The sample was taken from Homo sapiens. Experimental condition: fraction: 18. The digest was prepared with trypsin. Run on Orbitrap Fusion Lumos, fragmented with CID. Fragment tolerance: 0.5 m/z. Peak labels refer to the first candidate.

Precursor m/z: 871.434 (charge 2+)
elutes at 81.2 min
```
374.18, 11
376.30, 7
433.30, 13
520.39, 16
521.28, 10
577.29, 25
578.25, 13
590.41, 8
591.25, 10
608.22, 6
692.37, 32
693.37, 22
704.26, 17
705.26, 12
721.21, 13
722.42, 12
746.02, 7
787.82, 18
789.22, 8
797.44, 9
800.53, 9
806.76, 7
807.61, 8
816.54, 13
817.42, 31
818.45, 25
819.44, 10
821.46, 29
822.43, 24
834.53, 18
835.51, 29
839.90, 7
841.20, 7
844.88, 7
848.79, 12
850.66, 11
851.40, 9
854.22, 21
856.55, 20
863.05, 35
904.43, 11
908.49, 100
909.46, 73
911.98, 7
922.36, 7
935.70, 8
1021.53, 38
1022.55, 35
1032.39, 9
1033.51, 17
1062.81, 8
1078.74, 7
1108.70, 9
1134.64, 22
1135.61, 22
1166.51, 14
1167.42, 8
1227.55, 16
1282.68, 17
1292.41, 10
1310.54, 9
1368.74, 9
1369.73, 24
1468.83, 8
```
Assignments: y1 +K[TMT6plex] at 376.30; y2 +G at 433.30; y3 +S at 520.39; y4 +G at 577.29; y5 +D at 692.37; y6 +E at 821.46; y7 +S at 908.49; y8 +L at 1021.53; y9 +L at 1134.64; y11 +SF at 1368.74; b3 +C[Carbamidomethyl]NV at 374.18; b5 +SF at 608.22; b6 +L at 721.21; b7 +L at 834.53; b5-H2O at 590.41; b5-NH3 at 591.25; b6-NH3 at 704.26; b7-NH3 at 817.42; b8-NH3 at 904.43; b9-NH3 at 1033.51; y7 iso1 at 909.46
What it could be:
1) C[Carbamidomethyl]NVSFLLSEDGSGK[TMT6plex] (confident, 99%)
Modified residues: carbamidomethylation on C1 and a TMT 6/10/11-plex tag on K14; Molecular formula: C71[13C]4H121N18[15N]O26S; Monoisotopic mass: 1740.8555 Da; Share of listed intensity explained: 46%; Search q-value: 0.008; Species: Homo sapiens; Observed mass: 1740.853 Da; Order not fixed by the main ion series: C1-V3, S4-F5